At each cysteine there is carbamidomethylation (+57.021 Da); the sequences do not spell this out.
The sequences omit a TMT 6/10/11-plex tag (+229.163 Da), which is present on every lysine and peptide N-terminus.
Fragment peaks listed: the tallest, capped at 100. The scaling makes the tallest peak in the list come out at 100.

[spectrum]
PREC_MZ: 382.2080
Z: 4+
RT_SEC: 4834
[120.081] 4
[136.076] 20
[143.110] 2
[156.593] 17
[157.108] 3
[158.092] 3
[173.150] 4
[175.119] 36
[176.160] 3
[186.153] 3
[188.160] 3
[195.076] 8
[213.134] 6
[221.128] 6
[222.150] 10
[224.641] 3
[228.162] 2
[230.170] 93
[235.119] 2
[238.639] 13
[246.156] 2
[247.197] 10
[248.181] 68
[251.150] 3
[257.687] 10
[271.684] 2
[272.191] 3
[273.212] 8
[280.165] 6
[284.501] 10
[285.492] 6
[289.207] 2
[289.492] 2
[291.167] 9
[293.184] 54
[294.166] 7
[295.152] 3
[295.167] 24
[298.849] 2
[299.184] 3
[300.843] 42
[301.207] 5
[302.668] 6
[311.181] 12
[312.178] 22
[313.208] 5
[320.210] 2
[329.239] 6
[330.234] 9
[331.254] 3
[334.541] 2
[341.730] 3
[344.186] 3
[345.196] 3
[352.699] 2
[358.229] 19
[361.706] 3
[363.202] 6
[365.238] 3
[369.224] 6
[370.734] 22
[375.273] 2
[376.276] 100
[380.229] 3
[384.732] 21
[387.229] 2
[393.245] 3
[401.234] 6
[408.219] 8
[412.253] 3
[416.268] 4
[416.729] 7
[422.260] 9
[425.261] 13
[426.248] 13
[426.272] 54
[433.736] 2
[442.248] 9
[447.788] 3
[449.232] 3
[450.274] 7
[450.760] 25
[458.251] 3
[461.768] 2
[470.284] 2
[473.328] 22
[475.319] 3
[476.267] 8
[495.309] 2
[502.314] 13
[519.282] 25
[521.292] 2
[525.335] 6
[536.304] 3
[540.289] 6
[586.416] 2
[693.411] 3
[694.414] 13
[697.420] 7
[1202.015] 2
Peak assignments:
175.12 → y1
312.18 → y2
156.59 → y2++
425.26 → y3
213.13 → y3++
540.29 → y4
222.15 → b2++
271.68 → b3++
320.21 → b4++
384.73 → b5++
458.25 → b6++
157.11 → y1-H2O
158.09 → y1-NH3
294.17 → y2-H2O
295.15 → y2-NH3
525.34 → b3-NH3
230.17 → tag ion
Assignment: GRVPEM[Oxidation]ADLHR (0.99)
Mods: oxidation on M6; Molecular formula: C61[13C]4H109N20[15N]O19S; Precursor error: -0.3 ppm; Explained intensity: 23%; From protein: Superkiller complex protein 2 (SKIC2, Q15477); Protein positions: 721-731; Organism: Homo sapiens

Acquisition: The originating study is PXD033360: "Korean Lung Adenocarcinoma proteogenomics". Origin (species): Homo sapiens. Experimental condition: material: lung tissue; clinical group: never-smoker lung adenocarcinoma without EGFR or ALK alteration; extract: tryptic peptides, high-pH reversed-phase fraction, global proteome; fraction: 10. Proteolysis: trypsin. Data were collected with HCD fragmentation on Q Exactive.